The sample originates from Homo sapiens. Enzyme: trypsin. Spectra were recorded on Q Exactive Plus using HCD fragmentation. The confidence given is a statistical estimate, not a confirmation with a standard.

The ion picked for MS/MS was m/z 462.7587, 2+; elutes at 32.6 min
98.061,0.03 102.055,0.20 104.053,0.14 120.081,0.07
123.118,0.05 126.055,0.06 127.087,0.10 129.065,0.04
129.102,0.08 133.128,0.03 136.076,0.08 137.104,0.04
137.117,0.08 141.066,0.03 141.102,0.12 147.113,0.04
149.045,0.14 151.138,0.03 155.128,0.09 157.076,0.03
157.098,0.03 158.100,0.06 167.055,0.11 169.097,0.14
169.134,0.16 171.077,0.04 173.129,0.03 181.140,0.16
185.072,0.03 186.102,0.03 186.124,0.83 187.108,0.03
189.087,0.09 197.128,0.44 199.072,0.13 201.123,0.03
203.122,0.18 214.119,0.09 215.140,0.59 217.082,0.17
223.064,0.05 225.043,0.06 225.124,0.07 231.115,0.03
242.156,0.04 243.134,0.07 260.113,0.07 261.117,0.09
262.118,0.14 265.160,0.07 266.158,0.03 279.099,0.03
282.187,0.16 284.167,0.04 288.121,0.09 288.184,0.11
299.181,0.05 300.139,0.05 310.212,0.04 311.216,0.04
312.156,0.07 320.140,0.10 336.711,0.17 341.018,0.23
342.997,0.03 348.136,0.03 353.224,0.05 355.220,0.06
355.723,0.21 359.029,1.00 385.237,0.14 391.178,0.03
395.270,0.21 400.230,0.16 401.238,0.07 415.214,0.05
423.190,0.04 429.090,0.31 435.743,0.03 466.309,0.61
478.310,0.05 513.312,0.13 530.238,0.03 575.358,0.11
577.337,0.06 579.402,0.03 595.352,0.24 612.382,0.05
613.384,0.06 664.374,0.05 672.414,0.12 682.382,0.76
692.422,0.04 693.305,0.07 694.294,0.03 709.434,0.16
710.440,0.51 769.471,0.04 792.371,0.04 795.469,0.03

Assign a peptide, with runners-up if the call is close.
* ELSEALTR[Label:13C(6)] (confident, 99%)

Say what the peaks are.
| m/z | ion |
|---|---|
| 181.140 | y1 |
| 282.187 | y2 |
| 395.270 | y3 |
| 466.309 | y4 |
| 595.352 | y5 |
| 682.382 | y6 |
| 795.469 | y7 |
| 243.134 | b2 |
| 265.160 | y2-NH3 |
| 577.337 | y5-H2O |
| 664.374 | y6-H2O |
| 225.124 | b2-H2O |
| 312.156 | b3-H2O |
| 102.055 | a1 |
| 215.140 | a2 |
| 288.121 | internal SEA |

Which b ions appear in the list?
b2.

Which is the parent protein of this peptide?
Glycine--tRNA ligase (GARS1, P41250), residues 633 to 640.

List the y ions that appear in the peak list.
y1, y2, y3, y4, y5, y6 and y7.